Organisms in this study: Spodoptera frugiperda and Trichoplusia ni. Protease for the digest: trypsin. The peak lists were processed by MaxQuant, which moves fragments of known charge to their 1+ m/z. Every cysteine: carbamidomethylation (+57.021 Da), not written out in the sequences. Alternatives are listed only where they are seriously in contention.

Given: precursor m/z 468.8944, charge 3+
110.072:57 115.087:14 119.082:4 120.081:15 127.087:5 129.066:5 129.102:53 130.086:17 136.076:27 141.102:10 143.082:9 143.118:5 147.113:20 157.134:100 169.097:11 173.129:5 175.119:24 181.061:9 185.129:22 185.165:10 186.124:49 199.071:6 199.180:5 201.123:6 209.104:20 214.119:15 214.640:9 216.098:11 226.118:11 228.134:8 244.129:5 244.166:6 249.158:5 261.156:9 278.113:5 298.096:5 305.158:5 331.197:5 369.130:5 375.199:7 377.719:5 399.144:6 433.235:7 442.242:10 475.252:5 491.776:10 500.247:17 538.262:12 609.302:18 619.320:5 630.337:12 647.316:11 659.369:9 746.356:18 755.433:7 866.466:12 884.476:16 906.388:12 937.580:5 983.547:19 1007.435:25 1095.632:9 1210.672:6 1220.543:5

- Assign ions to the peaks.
  147.113 y_1 +K, 261.156 y_2 +N, 375.199 y_3 +N, 538.262 y_4 +Y, 609.302 y_5 +A, 305.158 y_5++, 746.356 y_6 +H, 906.388 y_7 +C, 1007.435 y_8 +T, 1220.543 y_10 +NV, 185.129 b_2 +AL, 129.102 y_1-H2O, 130.086 y_1-NH3, 244.129 y_2-NH3, 157.134 a_2, 173.129 internal VT-CO, 186.124 internal NV-CO, 201.123 internal VT, 209.104 internal HA, 214.119 internal NV, 228.134 internal LN, 278.113 internal YN, 298.096 internal CH, 399.144 internal TCH, 110.072 imm(H), 136.076 imm(Y)

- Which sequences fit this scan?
  ALNVTCHAYNNK
Conf.: 0.99

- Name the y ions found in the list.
  y1, y2, y3, y4, y5, y6, y7, y8 and y10.

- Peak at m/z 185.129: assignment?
  That's b_2 at m/z 185.129, in other words the first 2 residues (AL), charge 1+.

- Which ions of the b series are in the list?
  b2.